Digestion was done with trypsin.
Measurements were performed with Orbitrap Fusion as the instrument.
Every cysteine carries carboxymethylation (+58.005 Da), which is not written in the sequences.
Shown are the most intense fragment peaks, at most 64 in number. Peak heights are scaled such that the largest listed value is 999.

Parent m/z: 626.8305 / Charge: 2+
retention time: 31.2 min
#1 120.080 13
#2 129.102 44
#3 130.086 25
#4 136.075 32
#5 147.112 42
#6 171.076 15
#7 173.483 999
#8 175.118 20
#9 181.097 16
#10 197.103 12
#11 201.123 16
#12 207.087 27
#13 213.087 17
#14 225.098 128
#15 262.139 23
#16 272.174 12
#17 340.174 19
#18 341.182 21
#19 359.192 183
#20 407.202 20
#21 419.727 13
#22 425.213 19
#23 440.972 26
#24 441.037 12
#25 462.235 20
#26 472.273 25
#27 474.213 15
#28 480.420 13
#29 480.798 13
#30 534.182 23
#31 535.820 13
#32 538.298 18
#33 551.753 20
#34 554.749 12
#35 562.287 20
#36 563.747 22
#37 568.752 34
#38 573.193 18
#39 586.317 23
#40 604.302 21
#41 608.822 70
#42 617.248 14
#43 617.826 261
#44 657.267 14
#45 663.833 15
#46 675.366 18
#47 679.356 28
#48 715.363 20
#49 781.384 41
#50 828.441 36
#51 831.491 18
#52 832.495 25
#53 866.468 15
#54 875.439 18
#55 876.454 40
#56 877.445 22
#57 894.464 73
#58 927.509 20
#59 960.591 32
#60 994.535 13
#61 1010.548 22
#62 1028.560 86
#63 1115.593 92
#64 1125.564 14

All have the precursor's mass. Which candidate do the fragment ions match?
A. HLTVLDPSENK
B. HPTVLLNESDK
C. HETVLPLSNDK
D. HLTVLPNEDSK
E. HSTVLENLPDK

Chosen: E (HSTVLENLPDK). For the b and y ions, the match counts are 2 for A, 3 for B, 3 for C, 2 for D and 15 for E.

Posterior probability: 99%
Peak assignments: 129.102 [y1-H2O+], 130.086 [y1-NH3+], 147.112 [y1+], 197.103 [a2+], 201.123 [internal TV], 207.087 [b2-H2O+], 213.087 [internal PD], 225.098 [b2+], 262.139 [y2+], 341.182 [y3-H2O+], 359.192 [y3+], 407.202 [b4-H2O+], 425.213 [b4+], 472.273 [y4+], 538.298 [b5+], 586.317 [y5+], 617.826 [parent-H2O++], 715.363 [y6+], 781.384 [b7+], 828.441 [y7+], 866.468 [a8+], 876.454 [b8-H2O+], 877.445 [b8-NH3+], 894.464 [b8+], 927.509 [y8+], 1010.548 [y9-H2O+], 1028.560 [y9+], 1115.593 [y10+]